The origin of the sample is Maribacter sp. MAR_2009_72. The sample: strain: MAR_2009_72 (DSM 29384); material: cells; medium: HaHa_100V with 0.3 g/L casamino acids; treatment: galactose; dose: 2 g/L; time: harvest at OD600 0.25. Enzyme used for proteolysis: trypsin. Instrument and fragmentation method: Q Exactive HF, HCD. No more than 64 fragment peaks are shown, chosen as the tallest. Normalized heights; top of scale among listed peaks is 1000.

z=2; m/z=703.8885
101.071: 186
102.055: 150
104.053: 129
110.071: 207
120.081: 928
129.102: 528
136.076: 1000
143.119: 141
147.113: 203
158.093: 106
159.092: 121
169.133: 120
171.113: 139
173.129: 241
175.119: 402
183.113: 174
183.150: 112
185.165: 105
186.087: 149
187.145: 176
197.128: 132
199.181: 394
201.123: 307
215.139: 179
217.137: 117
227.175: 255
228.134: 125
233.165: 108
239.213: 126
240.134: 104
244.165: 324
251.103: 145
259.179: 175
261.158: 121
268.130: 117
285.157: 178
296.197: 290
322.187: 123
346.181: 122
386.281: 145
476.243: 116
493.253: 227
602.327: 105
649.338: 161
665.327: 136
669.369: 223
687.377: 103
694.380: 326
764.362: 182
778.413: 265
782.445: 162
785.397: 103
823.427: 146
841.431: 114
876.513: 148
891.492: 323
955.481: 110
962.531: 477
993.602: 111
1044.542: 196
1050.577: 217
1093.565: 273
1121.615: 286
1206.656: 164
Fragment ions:
120.08	Imm-F
962.53	y(8)
175.12	y(1)
891.49	y(7)
201.12	b(2)
296.20	b(3)-H2O
1093.57	y(9)
778.41	y(6)
173.13	a(2)
183.11	b(2)-H2O
1206.66	y(10)
102.06	Imm-E
665.33	y(5)
104.05	Imm-M
322.19	y(2)
346.18	internal-TLM
158.09	y(1)-NH3
Candidates, best first:
1. VTLMAILEDVFR [secure]
Modifications: none
Elemental formula: C64H107N15O18S
Precursor error: -1.0 ppm
Bond coverage: 8 of 11
Precursor neutral mass: 1405.762 Da
Order taken from the database: V1-T2, E8-V10
Another precursor seems to contribute: RGDIVQIFDIEAYITNNK [z=3] - y(1) 147.11, y(2) 261.16, y(4) 476.24, b(6) 669.37, y(7) 823.43, b(9) 1044.54